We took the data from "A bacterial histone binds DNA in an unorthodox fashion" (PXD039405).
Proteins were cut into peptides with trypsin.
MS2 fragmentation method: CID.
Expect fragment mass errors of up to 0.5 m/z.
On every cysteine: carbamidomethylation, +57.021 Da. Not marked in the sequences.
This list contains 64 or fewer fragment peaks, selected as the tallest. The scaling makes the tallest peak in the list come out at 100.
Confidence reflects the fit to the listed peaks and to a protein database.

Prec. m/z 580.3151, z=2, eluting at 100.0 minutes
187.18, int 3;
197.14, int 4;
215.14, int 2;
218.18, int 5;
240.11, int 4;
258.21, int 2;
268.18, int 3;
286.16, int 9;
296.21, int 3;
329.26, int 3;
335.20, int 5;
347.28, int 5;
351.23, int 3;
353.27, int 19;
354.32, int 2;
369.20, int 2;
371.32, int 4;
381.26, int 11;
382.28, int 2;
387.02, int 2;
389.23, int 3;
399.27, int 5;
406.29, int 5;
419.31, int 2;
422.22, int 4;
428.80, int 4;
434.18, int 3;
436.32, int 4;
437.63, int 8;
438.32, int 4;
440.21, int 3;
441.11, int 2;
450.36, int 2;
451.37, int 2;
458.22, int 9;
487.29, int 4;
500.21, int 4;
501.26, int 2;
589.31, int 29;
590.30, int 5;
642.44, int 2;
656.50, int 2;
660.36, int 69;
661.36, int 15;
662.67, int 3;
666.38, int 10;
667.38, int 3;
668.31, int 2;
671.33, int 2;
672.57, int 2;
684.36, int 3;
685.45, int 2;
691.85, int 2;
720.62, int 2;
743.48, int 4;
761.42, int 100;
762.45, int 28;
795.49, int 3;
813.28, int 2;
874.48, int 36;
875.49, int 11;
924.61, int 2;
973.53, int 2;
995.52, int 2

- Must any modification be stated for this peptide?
  The answer is no.

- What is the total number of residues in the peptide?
  Length: 11 residues.

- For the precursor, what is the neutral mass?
  1158.616 Da, from (m/z − 1.00728) × 2.

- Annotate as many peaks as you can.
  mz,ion
218.18,y2
347.28,y3
589.31,y5
660.36,y6
761.42,y7
874.48,y8
437.63,y8++
487.29,y9++
187.18,b2
286.16,b3
399.27,b4
500.21,b5
684.36,b7
329.26,y3-H2O
458.22,y4-H2O
642.44,y6-H2O
743.48,y7-H2O
268.18,b3-H2O
381.26,b4-H2O
666.38,b7-H2O
795.49,b8-H2O
995.52,b10-H2O
258.21,a3
371.32,a4
382.28,b4-H2O isotope
501.26,b5 isotope
590.30,y5 isotope
661.36,y6 isotope
667.38,b7-H2O isotope
762.45,y7 isotope
875.49,y8 isotope

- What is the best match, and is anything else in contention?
  EGVITALEEAK
ID confidence: confident, 99%

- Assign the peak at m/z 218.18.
  The ion observed at m/z 218.18 is y2. It represents the last 2 residues (AK), charge 1+.